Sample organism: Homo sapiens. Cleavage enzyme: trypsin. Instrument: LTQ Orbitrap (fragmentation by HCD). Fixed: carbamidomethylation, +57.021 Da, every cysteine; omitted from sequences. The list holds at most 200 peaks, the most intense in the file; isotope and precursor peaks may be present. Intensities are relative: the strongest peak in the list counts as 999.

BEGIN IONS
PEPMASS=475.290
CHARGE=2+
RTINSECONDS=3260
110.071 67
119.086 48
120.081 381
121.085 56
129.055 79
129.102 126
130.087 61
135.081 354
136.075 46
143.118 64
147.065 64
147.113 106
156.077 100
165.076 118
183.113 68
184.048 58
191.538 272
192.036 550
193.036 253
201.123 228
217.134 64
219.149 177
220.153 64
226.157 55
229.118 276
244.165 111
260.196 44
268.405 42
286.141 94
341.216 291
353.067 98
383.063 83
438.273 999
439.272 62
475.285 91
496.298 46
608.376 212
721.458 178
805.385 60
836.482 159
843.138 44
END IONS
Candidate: IDIGLPPPK
Chance of being right: 0.99
Alternative assignments: none
Modifications: none; Theoretical neutral mass: 948.5644 Da; Matched intensity: 46%; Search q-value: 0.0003; Precursor neutral mass: 948.565 Da; Order not fixed by the main ion series: G4-L5
Annotated peaks: y(1)-18 at 129.10, y(1)-17 at 130.09, y(1) at 147.11, a(2) at 201.12, b(2) at 229.12, y(2) at 244.17, int. DIG at 286.14, y(3) at 341.22, y(4) at 438.27, y(4) isotope at 439.27, y(6) at 608.38, y(7) at 721.46, y(8) at 836.48